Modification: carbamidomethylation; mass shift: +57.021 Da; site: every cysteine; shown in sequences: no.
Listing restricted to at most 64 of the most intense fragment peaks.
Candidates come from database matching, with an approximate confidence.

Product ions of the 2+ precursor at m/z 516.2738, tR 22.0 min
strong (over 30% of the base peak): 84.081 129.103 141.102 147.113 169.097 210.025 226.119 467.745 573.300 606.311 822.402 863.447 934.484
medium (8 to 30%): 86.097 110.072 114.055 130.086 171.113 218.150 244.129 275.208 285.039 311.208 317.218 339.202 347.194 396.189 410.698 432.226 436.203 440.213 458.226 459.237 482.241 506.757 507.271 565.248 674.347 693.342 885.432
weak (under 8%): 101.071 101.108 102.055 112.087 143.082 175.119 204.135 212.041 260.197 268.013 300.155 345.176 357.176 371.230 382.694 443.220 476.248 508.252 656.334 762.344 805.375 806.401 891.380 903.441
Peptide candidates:
1) PAGLKESSDK [very strong, 99%]
Mods: none; Chemical formula: C43H74N12O17; Precursor error: +3.4 ppm; Explained intensity: 54%; Bonds covered: 7 of 9; Protein match: Microtubule-associated protein 1B (MAP1B, P46821); Species: Homo sapiens; Stretches of unproven order: S7-D9
Matched peaks:
mz,ion
129.103,y1-H2O
147.113,y1
863.447,y8
467.745,y9²⁺
141.102,a2
84.081,immonium K-NH3
169.097,b2
934.484,y9
226.119,b3
432.226,y8²⁺
507.271,precursor-H2O²⁺
244.129,y2-H2O
130.086,y1-NH3
885.432,b9
693.342,y6
311.208,a4
565.248,y5
86.097,immonium L/I
459.237,y9-NH3²⁺
339.202,b4
436.203,y4
102.055,immonium E
101.108,immonium K
371.230,int. LKE
345.176,int. KES
443.220,b9²⁺

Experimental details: Organism: Homo sapiens. Recorded for this sample: material: glioblastoma cell line cells. Fragmented using HCD.